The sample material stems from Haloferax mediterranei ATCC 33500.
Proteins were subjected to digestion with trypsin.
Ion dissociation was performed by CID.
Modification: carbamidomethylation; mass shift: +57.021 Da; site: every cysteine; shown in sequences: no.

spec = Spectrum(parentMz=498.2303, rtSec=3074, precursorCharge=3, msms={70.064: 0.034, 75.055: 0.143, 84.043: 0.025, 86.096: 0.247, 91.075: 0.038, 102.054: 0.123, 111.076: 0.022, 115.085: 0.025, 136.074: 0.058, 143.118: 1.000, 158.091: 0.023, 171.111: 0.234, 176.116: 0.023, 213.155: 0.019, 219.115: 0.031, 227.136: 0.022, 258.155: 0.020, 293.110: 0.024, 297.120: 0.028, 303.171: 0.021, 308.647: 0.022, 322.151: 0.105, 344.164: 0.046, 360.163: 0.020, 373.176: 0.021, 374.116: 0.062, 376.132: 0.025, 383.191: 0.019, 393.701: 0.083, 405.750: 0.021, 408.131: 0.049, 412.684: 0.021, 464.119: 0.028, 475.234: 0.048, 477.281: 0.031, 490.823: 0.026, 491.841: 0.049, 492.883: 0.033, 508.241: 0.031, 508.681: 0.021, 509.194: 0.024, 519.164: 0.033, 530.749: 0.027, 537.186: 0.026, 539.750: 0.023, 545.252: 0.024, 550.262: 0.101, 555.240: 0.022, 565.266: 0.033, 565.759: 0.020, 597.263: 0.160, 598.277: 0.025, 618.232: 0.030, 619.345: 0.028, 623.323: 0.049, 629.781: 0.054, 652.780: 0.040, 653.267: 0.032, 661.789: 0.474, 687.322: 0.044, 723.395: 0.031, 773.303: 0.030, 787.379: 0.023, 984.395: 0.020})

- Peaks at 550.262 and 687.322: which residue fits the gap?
  The gap comes to 137.060. The residue that fits is histidine (H), residue mass 137.059.

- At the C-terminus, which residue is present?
  Arginine, written R.

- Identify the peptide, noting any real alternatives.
  GIEDEYVHLDM(+15.99)R, confident

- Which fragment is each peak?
  84.043 is immonium E-H2O | 86.096 is immonium L/I | 102.054 is immonium E | 136.074 is immonium Y | 143.118 is a2 | 158.091 is y1-NH3 | 171.111 is b2 | 258.155 is y2-CH4SO | 293.110 is internal EY | 322.151 is y2 | 344.164 is y5 2+ | 374.116 is internal EDE | 393.701 is y6 2+ | 475.234 is y7 2+ | 530.749 is y8-H2O 2+ | 539.750 is y8 2+ | 550.262 is y4 | 565.266 is y9-CH4SO 2+ | 597.263 is y9 2+ | 623.323 is y5-CH4SO | 629.781 is y10-CH4SO 2+ | 652.780 is y10-H2O 2+ | 653.267 is y10-NH3 2+ | 661.789 is y10 2+ | 687.322 is y5

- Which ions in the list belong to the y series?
  y2, y4, y5, y6, y7, y8, y9 and y10.

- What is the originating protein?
  succinate dehydrogenase (sdhA, I3R8D5), residues 297 to 308.

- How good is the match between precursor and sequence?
  The m/z should be 498.2294 in theory, so the error is +1.8 ppm.

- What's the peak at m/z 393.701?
  The ion observed at m/z 393.701 is y6 2+. It represents the last 6 residues (VHLDMR), charge 2+.